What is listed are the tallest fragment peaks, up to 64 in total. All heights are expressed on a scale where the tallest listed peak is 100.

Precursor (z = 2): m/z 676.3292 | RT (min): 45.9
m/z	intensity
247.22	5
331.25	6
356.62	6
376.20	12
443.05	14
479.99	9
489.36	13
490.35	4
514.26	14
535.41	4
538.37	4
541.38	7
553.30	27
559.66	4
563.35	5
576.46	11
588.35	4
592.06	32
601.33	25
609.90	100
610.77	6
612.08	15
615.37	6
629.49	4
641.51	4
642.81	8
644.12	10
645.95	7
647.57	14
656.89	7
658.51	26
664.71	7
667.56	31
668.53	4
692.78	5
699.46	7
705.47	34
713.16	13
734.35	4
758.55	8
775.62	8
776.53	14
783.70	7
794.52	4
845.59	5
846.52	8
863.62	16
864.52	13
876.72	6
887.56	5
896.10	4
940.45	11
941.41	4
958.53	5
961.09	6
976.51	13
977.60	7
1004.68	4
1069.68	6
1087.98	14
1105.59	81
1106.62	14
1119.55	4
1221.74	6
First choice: TLSSSTQASLEID
Confidence: 0.50
Lower-ranked matches: TLSSSTQASIEID (0.50)
The sequence fits with Ile and with Leu.
Assignments under the best match: 1105.59 [b11], 705.47 [b7], 667.56 [p-H2O 2+], 863.62 [b9], 647.57 [y6], 776.53 [b8], 1106.62 [b11 iso1], 489.36 [y4], 976.51 [b10], 376.20 [y3], 576.46 [y5], 758.55 [b8-H2O or y7-NH3], 775.62 [y7], 846.52 [b9-NH3], 977.60 [b10 iso1], 876.72 [y8], 845.59 [b9-H2O], 247.22 [y2], 958.53 [b10-H2O], 1119.55 [y11-H2O], 490.35 [y4 iso1], 629.49 [y6-H2O]

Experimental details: Sample species: Homo sapiens. Protein digestion was performed with trypsin. Fragment spectra were generated by CID and measured on LTQ Orbitrap Velos. Low-resolution MS/MS; allow 0.5 m/z on fragment masses.